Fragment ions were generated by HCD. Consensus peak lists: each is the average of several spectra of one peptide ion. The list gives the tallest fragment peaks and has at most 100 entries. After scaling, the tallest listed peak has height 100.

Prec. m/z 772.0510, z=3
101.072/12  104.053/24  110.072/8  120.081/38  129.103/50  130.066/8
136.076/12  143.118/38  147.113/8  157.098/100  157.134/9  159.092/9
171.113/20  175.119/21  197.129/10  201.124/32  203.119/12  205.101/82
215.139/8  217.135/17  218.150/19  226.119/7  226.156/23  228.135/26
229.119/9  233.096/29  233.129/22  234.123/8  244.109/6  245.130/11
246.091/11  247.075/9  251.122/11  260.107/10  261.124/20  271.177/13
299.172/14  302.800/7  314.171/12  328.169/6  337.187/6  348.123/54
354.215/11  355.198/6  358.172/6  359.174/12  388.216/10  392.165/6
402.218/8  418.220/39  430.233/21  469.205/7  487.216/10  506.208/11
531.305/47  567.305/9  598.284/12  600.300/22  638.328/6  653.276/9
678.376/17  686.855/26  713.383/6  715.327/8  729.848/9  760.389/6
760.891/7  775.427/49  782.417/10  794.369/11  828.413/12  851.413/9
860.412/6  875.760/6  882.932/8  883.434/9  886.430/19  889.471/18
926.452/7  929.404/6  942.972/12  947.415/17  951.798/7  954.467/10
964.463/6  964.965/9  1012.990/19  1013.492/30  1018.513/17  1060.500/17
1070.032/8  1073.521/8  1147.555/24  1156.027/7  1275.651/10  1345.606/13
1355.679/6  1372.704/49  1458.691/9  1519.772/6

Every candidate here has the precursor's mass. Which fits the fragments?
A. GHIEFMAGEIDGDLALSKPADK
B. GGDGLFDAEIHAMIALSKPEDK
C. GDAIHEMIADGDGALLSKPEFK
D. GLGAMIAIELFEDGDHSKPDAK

The peptide is GLGAMIAIELFEDGDHSKPDAK (D).

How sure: 99%
Fragment annotation: 129.10 (y1-H2O); 143.12 (a2); 120.08 (Imm-F); 201.12 (y2-NH3); 228.14 (b3); 104.05 (Imm-M); 430.23 (y4); 171.11 (b2); 218.15 (y2); 886.43 (y16^2+); 299.17 (b4); 1345.61 (y12); 271.18 (a4); 942.97 (b18^2+); 314.17 (internal AIE); 794.37 (y14^2+); 954.47 (y9); 782.42 (y7); 260.11 (internal GAM); 1458.69 (y13); 729.85 (y13^2+); 147.11 (y1); 110.07 (Imm-H)